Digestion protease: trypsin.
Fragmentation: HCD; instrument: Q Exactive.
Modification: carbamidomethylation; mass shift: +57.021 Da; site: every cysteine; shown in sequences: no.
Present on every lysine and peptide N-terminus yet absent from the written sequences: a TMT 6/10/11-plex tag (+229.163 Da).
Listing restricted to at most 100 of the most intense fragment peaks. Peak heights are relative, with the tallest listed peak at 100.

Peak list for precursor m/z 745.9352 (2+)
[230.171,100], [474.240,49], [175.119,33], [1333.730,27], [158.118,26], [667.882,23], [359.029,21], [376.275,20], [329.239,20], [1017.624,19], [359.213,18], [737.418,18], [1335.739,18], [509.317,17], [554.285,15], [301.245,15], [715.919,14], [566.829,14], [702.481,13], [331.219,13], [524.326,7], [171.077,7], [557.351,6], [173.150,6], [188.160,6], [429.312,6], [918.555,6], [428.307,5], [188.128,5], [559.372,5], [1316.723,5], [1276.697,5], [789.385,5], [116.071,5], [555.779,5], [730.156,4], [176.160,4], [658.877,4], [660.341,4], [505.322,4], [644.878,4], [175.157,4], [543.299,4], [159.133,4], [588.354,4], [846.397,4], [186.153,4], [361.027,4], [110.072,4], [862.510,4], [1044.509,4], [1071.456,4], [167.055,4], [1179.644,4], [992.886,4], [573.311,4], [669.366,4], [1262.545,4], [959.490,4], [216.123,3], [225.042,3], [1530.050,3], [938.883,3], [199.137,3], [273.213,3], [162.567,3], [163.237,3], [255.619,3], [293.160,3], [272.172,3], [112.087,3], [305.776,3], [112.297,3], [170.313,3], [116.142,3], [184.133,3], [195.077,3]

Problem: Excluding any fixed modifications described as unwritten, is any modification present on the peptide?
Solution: No modifications to list.

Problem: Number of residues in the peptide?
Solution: Residue count: 9.

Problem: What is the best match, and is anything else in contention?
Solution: EDVSEGLKR
Match probability: 99%
Other possibilities: none close

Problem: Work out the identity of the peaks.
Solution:
175.119: y1
702.481: y4
918.555: y6
1017.624: y7
509.317: y7^2
566.829: y8^2
359.213: b1
474.240: b2
573.311: b3
660.341: b4
789.385: b5
846.397: b6
959.490: b7
658.877: b8^2
331.219: a1
737.418: parent-NH3^2
112.087: imm. R-NH3
230.171: cleaved tag

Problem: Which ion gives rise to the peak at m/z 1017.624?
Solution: m/z 1017.624 is y7: the last 7 residues (VSEGLKR), charge 1+.

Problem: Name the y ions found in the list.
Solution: y1, y4, y6, y7 and y8.

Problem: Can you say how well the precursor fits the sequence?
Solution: The calculated value is m/z 745.9326, and the resulting error is +3.5 ppm.